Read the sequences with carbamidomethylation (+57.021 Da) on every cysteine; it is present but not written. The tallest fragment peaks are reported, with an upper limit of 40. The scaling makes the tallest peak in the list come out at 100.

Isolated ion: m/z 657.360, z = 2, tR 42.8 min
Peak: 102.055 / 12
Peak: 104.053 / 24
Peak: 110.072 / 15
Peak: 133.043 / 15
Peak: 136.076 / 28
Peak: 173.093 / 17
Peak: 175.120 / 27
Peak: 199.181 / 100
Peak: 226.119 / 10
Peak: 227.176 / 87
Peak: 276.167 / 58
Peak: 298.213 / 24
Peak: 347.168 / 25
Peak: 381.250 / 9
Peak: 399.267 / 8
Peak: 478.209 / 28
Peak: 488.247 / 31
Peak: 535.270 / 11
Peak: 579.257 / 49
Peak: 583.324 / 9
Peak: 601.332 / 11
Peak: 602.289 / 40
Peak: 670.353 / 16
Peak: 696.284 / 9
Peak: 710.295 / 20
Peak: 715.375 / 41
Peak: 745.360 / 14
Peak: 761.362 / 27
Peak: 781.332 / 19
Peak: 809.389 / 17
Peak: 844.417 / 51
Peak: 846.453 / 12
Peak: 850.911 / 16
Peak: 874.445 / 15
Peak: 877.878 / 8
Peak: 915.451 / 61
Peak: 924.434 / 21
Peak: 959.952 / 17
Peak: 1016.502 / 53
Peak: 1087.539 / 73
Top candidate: LLATAEINPDTR (prob. 99%)
Monoisotopic mass: 1312.6987 Da; Matched intensity: 62%; Bonds covered: 9 of 11; Precursor neutral mass: 1312.705 Da; Order not shown by the fragments: P9-D10
Ion assignments:
y1	175.120
y2	276.167
y4	488.247
y5	602.289
y6	715.375
y7	844.417
y8	915.451
y9	1016.502
y10	1087.539
b2	227.176
b3	298.213
y10-H2O++	535.270
b4-H2O	381.250
a2	199.181
AT internal	173.093
imm E	102.055
Likely interfering peptide: RLETTCIYVTHDQTEAMTMGDR (4+), giving y3 347.168, y4 478.209, y5 579.257, b5 601.332, y6 710.295, b6 761.362, y7 781.332, b7 874.445

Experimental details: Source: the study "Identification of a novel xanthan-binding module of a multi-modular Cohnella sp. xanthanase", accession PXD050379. The material is from Cohnella sp. Recorded for this sample: strain: 56 VKM B-36720; genome: JAZDQE000000000; material: culture supernatant (secretome); extract: in-gel tryptic digest. The proteins underwent trypsin digestion. Fragmentation by HCD; spectra measured on Q Exactive HF.